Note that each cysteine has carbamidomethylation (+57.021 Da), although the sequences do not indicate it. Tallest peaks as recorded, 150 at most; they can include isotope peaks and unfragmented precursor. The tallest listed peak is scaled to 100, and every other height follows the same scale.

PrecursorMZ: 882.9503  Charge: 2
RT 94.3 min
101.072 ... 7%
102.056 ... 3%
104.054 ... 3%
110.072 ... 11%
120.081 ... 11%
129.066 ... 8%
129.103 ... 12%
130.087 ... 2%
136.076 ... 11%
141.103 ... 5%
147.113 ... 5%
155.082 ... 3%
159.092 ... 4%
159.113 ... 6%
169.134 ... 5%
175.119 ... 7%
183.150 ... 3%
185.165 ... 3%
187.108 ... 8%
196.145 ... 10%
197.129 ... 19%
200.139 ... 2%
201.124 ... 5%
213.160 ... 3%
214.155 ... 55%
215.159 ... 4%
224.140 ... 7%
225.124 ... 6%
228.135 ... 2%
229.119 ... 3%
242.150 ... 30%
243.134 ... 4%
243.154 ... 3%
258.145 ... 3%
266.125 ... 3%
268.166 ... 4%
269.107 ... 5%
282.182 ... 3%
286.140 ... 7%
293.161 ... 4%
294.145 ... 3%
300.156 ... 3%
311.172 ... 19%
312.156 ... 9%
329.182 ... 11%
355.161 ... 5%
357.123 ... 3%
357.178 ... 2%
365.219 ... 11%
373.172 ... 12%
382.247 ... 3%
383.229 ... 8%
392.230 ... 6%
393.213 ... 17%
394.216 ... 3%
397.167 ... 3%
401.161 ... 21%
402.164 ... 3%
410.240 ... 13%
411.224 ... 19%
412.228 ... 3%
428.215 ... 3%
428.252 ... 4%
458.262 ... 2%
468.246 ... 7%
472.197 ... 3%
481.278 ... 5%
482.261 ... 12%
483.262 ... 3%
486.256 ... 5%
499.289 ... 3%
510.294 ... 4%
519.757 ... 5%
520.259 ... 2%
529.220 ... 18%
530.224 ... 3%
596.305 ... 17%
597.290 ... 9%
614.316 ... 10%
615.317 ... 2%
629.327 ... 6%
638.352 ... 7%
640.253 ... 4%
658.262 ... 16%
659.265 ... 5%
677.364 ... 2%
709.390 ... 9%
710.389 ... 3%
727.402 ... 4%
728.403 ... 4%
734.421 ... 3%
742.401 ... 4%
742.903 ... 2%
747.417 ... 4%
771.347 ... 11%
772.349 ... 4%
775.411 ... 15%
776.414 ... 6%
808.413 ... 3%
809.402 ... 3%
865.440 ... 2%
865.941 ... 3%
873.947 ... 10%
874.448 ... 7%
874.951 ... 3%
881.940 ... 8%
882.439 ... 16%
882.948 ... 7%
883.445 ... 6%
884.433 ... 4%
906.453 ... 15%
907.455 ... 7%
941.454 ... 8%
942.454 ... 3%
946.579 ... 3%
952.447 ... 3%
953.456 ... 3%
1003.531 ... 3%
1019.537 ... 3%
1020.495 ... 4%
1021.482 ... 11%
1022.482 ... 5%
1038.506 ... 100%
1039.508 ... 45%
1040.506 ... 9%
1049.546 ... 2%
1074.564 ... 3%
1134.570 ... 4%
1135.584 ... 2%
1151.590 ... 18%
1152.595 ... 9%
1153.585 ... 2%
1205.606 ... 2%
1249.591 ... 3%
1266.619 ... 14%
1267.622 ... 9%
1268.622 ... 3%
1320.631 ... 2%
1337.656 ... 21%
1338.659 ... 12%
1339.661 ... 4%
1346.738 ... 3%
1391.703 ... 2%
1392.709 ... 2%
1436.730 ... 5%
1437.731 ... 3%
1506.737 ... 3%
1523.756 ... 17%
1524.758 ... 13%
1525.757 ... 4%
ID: QISVADLPGLIEGAHMN
How sure: very strong, 99%
Other candidates: -
Chemical formula: C76H125N21O25S | Calculated mass: 1763.8876 Da | Mass error: -0.9 ppm | From protein: GTP-binding protein 10 (GTPBP10, A4D1E9) | Position in protein: 197-213 | Taxon: Homo sapiens | Order taken from the database: Q1-I2, G9-L10, H15-N17
Peak annotations: 1038.51 -> y10 | 214.16 -> a2 | 1039.51 -> y10 iso1 | 242.15 -> b2 | 401.16 -> y3 | 1337.66 -> y13 | 411.22 -> b4-NH3 | 311.17 -> b3-H2O | 529.22 -> y5 | 1151.59 -> y11 | 596.31 -> b6-H2O | 1523.76 -> y15 | 658.26 -> y6 | 1266.62 -> y12 | 1524.76 -> y15 iso1 | 410.24 -> b4-H2O | 1338.66 -> y13 iso1 | 373.17 -> int(SVAD) | 482.26 -> b5-NH3 | 329.18 -> b3 | 771.35 -> y7 | 1021.48 -> y10-NH3 | 110.07 -> Imm-H | 614.32 -> b6 | 873.95 -> parent-H2O++ | 1152.60 -> y11 iso1 | 1040.51 -> y10 iso2 | 312.16 -> b3-NH3 | 1267.62 -> y12 iso1 | 709.39 -> b7-H2O | 597.29 -> b6-NH3 | 941.45 -> y9 | 129.07 -> int(GA) | 187.11 -> int(SV) | 882.95 -> parent++ | 224.14 -> b2-H2O | 286.14 -> int(VAD) | 874.45 -> parent-H2O++ iso1 | 101.07 -> a1 | 159.11 -> int(SV-CO) | 225.12 -> b2-NH3 | 883.45 -> parent++ iso1 | 481.28 -> b5-H2O | 519.76 -> y10++ | 1022.48 -> y10-NH3 iso1 | 269.11 -> int(HM) | 201.12 -> int(IS) | 659.27 -> y6 iso1 | 1436.73 -> y14 | 1134.57 -> y11-NH3 | 1020.50 -> y10-H2O | 640.25 -> y6-H2O | 1525.76 -> y15 iso2 | 1339.66 -> y13 iso2 | 268.17 -> int(LPG) | 772.35 -> y7 iso1 | 742.40 -> b15-H2O++ | 510.29 -> int(PGLIE) | 215.16 -> a2 iso1 | 243.13 -> int(IE) | 428.25 -> b4 | 727.40 -> b7 | 874.95 -> parent-H2O++ iso2 | 258.15 -> int(SVA) | 1437.73 -> y14 iso1 | 472.20 -> y4 | 229.12 -> int(DL) | 300.16 -> int(ADL) | 530.22 -> y5 iso1 | 412.23 -> b4-NH3 iso1 | 710.39 -> b7-H2O iso1 | 808.41 -> b16-NH3++ | 402.16 -> y3 iso1 | 942.45 -> y9 iso1 | 1346.74 -> b14-H2O | 397.17 -> int(GAHM) | 1506.74 -> y15-NH3 | 243.15 -> b2 iso1 | 102.06 -> Imm-E | 499.29 -> b5 | 1249.59 -> y12-NH3 | 1268.62 -> y12 iso2 | 266.13 -> int(GAH) | 483.26 -> b5-NH3 iso1 | 104.05 -> Imm-M | 155.08 -> int(PG) | 742.90 -> b15-H2O++ iso1 | 615.32 -> b6 iso1 | 1320.63 -> y13-NH3 | 520.26 -> y10++ iso1

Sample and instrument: Taxonomy: Homo sapiens. Recorded for this sample: material: bladder tissue; method: LC-MS/MS, Q Exactive HF. The experiment used HCD for fragmentation.